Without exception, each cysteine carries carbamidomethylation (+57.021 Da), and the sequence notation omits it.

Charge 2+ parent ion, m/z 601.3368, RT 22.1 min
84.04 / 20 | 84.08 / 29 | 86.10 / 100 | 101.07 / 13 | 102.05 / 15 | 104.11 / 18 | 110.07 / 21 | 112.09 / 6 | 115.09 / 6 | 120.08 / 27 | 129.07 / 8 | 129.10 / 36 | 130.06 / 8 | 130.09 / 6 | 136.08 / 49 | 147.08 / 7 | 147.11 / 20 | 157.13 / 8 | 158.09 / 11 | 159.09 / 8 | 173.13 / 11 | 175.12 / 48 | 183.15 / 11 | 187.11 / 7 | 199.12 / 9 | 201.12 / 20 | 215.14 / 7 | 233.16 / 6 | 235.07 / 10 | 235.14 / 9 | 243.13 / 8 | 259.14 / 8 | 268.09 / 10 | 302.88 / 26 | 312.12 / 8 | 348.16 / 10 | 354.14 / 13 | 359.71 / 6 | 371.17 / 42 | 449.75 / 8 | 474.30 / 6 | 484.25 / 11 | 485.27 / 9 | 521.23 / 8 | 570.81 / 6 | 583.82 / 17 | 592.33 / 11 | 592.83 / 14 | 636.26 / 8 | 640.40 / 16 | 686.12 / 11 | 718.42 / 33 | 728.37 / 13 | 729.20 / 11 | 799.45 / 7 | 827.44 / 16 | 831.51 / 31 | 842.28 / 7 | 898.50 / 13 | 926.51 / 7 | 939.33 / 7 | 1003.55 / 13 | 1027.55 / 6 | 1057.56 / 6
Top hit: (+42.01)-RGDLPFVVTR
Probability correct: 0.85
Elemental formula: C54H88N16O15 | Monoisotopic mass: 1200.6615 Da | Matched intensity: 48% | Source protein: Myosin-9 (Myh9, Q8VDD5) | Protein's organism: Mus musculus
Peaks accounted for: [(175.12, "y1"), (474.30, "y4"), (718.42, "y6"), (359.71, "y6 2+"), (831.51, "y7"), (1003.55, "y9"), (199.12, "b1"), (371.17, "b3"), (484.25, "b4"), (728.37, "b6"), (827.44, "b7"), (926.51, "b8"), (1027.55, "b9"), (158.09, "y1-NH3"), (259.14, "y2-NH3"), (354.14, "b3-NH3"), (799.45, "a7"), (592.33, "p-H2O 2+"), (592.83, "p-NH3 2+"), (173.13, "int. VT-CO"), (201.12, "int. VT"), (86.10, "immonium L/I"), (112.09, "immonium R-NH3"), (120.08, "immonium F")]

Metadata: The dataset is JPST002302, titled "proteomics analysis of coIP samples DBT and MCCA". Organism of origin: Mus musculus. The digest was prepared with trypsin. Spectra from Q Exactive, fragmentation method HCD.